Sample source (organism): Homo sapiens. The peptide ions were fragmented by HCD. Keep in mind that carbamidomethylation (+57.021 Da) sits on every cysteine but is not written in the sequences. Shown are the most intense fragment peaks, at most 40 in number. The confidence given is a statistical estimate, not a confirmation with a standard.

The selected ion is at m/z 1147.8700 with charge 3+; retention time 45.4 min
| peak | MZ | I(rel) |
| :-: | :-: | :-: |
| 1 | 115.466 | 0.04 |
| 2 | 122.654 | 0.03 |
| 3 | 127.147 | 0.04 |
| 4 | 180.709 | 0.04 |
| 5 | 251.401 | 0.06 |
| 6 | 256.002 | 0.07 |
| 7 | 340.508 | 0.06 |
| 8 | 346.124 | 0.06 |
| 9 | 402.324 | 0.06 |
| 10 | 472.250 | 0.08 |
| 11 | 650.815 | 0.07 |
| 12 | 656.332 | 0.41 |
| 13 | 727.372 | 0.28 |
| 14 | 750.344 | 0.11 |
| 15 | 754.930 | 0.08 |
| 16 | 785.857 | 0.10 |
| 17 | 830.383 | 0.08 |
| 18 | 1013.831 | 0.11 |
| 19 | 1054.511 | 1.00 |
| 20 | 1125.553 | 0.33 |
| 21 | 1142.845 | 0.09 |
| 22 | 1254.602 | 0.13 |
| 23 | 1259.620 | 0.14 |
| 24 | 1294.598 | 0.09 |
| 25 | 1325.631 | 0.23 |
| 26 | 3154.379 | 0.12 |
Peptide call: EPAVEQSSAASELAEASSEELAEAPTEAPSPEAR at M+1
Confidence: 60%
Other contenders: nothing close
Observed mass: 3440.588 Da (M+1 peak)
Labelled peaks: internal SEE (346.124); y4 (472.250); y6 (656.332); y7 (727.372); y10 (1054.511); y11 (1125.553); y12 (1254.602); y13 (1325.631)